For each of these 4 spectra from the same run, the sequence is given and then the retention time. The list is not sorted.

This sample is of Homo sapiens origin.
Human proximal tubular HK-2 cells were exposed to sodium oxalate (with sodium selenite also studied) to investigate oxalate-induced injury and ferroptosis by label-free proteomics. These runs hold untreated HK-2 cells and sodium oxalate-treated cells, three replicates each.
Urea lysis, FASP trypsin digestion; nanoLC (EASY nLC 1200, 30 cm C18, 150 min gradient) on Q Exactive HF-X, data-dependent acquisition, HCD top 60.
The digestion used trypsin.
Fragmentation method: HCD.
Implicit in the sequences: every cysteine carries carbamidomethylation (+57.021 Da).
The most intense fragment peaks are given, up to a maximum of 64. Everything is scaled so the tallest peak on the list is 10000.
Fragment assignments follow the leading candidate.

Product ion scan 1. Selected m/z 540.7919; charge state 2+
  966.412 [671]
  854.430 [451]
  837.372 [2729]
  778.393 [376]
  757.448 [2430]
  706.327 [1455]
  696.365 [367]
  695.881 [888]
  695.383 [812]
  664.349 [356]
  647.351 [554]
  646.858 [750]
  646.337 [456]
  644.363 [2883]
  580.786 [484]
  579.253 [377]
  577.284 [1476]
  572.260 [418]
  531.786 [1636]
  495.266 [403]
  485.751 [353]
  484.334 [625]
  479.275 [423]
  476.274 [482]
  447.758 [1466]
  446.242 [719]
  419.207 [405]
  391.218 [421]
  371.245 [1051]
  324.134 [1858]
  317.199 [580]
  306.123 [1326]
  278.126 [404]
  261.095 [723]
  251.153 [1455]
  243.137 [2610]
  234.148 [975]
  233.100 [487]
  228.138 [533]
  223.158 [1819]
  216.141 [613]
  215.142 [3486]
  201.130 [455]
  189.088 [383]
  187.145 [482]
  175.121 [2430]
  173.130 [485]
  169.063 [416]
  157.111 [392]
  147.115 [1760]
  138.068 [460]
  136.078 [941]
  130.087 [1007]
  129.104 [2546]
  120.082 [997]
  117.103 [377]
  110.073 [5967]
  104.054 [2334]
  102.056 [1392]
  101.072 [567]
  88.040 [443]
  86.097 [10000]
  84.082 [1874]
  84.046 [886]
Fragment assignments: y1 175.121, y3 371.245, y4 484.334, y5 644.363, y6 757.448, y7^2 447.758, y8^2 476.274, b3 324.134, y1-H2O 157.111, b2-H2O 169.063, b3-H2O 306.123, b4-H2O 419.207, a1 102.056, prec-H2O^2 531.786, int HL-CO 223.158, int HL 251.153, Imm-E-H2O 84.046, Imm-L/I 86.097, Imm-H 110.073
Candidate peptides:
1) EGHLCLPVR | 99%
Retention time: 23.4 min

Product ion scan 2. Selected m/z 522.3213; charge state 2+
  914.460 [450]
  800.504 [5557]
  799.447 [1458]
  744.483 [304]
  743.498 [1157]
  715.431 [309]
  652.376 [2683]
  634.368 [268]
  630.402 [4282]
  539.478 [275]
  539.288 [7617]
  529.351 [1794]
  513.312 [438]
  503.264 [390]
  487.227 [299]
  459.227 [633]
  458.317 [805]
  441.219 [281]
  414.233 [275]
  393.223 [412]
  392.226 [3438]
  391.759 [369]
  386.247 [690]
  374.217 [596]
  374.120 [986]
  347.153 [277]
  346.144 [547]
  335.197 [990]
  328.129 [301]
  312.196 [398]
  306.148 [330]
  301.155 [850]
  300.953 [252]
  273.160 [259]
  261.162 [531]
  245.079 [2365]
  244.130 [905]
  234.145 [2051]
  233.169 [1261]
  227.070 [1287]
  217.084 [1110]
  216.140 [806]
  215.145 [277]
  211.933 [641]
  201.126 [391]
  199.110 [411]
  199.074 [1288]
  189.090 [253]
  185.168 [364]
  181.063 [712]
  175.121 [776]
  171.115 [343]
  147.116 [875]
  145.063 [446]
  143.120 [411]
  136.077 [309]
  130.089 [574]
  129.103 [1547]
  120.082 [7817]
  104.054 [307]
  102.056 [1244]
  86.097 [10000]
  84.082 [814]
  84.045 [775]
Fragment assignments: y1 175.121, y4 458.317, y5 529.351, y6 630.402, y7 743.498, y8 800.504, b2 145.063, b3 244.130, b4 301.155, b5 414.233, y8-H2O^2 391.759, a3 216.140, a4 273.160, a5 386.247, prec-H2O^2 513.312, Imm-L/I 86.097
Candidate peptides:
1) SGVGLTAAVLR | 99%
Retention time: 47.2 min

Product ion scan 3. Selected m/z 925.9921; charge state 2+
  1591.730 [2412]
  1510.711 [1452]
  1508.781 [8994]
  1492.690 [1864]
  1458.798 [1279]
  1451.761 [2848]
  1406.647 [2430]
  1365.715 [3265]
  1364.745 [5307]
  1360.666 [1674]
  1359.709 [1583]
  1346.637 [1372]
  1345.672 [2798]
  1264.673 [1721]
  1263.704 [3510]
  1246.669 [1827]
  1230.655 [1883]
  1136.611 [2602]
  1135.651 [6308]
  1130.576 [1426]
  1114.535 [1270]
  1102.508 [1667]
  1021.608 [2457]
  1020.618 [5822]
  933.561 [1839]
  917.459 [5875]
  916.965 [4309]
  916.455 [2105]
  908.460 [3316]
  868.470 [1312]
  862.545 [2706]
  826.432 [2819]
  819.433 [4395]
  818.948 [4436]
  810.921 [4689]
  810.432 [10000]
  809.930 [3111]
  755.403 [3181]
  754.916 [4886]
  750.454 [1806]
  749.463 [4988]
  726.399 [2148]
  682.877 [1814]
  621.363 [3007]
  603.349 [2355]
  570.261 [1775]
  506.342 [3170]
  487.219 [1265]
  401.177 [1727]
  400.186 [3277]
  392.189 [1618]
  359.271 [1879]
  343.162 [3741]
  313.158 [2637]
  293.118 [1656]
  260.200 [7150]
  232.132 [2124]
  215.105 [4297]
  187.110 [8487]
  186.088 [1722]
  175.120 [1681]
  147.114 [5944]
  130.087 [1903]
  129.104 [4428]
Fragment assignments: y1 147.114, y2 260.200, y3 359.271, y4 506.342, y5 621.363, y6 749.463, y7 862.545, y8 933.561, y9 1020.618, y10 1135.651, y11 1263.704, y12 1364.745, y12^2 682.877, y13 1451.761, y13^2 726.399, y14 1508.781, y14^2 754.916, y15^2 818.948, y16^2 868.470, b2 215.105, b3 343.162, b4 400.186, b5 487.219, b11 1102.508, b14 1492.690, b15 1591.730, y1-H2O 129.104, y1-NH3 130.087, y5-H2O 603.349, y11-NH3 1246.669, y15-H2O^2 809.930, y15-NH3^2 810.432, b6-H2O 570.261, a2 187.110, prec-H2O^2 916.965, prec-NH3^2 917.459, int QG 186.088
Candidate peptides:
1) DVQGSTQDSAIKDFVLK | 99%
Retention time: 54.2 min

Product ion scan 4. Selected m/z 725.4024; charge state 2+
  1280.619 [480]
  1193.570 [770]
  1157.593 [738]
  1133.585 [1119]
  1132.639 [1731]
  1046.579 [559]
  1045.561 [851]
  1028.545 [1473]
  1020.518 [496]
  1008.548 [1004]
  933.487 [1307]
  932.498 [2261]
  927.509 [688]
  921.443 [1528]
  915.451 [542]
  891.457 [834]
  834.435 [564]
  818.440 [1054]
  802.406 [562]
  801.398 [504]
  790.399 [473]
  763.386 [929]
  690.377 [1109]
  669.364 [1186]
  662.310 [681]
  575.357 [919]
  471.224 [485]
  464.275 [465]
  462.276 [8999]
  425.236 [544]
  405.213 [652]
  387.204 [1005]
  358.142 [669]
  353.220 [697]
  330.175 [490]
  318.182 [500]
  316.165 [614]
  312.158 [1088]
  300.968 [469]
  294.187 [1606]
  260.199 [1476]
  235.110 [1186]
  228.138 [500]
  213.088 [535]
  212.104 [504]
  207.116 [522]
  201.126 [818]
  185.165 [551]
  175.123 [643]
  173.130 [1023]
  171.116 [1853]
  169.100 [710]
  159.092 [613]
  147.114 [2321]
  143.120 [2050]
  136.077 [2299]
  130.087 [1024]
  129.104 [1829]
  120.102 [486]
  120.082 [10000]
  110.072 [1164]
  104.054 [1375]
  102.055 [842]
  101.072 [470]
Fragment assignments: y1 147.114, y2 294.187, y4 462.276, y5 575.357, y6 690.377, y7 818.440, y8 932.498, y9 1045.561, b2 171.116, b3 318.182, b4 405.213, y1-H2O 129.104, y1-NH3 130.087, y7-NH3 801.398, y8-NH3 915.451, y9-NH3 1028.545, b4-H2O 387.204, a2 143.120, int PA 169.100, int SL-CO 173.130, int SL 201.126, int FS 235.110, int PAF 316.165, int LNQD 471.224, Imm-Q 101.072, Imm-F 120.082
Candidate peptides:
1) GLFSLNQDIPAFK | 99%
Retention time: 109.0 min